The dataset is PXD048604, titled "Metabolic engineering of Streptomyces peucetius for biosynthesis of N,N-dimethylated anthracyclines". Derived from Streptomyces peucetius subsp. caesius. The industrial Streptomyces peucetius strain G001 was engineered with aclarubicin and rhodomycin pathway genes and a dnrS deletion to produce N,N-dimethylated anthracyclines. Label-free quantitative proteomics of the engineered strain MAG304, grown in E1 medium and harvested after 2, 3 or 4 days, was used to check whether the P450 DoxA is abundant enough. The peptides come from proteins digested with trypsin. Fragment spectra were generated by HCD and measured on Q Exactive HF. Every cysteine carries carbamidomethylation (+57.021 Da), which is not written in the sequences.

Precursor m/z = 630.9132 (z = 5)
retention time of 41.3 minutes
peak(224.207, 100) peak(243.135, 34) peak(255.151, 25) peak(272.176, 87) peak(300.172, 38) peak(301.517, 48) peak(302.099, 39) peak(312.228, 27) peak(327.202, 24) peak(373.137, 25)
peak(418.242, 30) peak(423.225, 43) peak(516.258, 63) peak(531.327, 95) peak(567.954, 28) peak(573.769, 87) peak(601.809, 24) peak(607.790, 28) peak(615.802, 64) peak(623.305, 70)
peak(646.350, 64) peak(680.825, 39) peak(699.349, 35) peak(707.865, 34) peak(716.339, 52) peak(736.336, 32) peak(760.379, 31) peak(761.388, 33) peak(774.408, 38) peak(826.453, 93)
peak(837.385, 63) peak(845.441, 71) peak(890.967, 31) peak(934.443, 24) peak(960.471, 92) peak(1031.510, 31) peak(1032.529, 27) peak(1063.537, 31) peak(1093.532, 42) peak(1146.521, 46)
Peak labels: 418.242 = y3 | 531.327 = y4 | 646.350 = y5 | 774.408 = y6 | 845.441 = y7 | 423.225 = y7++ | 960.471 = y8 | 1031.510 = y9 | 516.258 = y9++ | 1146.521 = y10 | 573.769 = y10++ | 623.305 = y11++ | 680.825 = y12++ | 716.339 = y13++ | 300.172 = b2 | 1093.532 = b10 | 615.802 = b11++ | 707.865 = b13++ | 699.349 = b13-NH3++ | 272.176 = a2 | 302.099 = internal N(deam)GE | 373.137 = internal DADA
Peptide call: WLAKN(deam)GEGVHHIAFGTADVDADAQDIRDK 0.85
Modified residues: deamidation on N5; Theoretical neutral mass: 3149.5166 Da; Mass error: +4.1 ppm; Intensity explained: 63%; Cleavages seen: 15 of 28; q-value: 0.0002; Protein match: Methylmalonyl-CoA epimerase (mce, A0ABY6IBQ7); Residues: 74-102; Organism: Streptomyces peucetius; Observed mass: 3149.530 Da